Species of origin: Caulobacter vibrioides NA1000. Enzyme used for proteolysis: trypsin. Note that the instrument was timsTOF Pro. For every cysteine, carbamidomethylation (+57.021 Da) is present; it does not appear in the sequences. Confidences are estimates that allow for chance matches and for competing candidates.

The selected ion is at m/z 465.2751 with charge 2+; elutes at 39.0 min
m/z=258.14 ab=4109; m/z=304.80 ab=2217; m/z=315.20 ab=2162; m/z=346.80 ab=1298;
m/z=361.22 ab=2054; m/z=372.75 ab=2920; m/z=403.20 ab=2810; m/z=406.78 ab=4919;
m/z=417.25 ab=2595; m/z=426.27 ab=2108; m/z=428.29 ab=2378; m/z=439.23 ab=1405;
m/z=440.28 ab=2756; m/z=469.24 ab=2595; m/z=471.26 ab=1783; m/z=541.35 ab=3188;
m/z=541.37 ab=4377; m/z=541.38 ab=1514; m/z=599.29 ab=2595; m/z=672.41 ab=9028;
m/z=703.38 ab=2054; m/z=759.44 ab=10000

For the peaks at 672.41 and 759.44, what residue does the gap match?
Between the peaks lies a gap of 87.03, matching serine (S), for which the residue mass is 87.03.

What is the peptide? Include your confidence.
1) GLSMLLAPK (0.99)

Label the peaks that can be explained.
b3	258.14
y3	315.20
y4	428.29
y5	541.37
y6	672.41
y7	759.44

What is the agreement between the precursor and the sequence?
Calculation gives m/z 465.2781, hence an error of -6.4 ppm.

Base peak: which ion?
For m/z 759.44, the assignment is y7: the last 7 residues (SMLLAPK), charge 1+.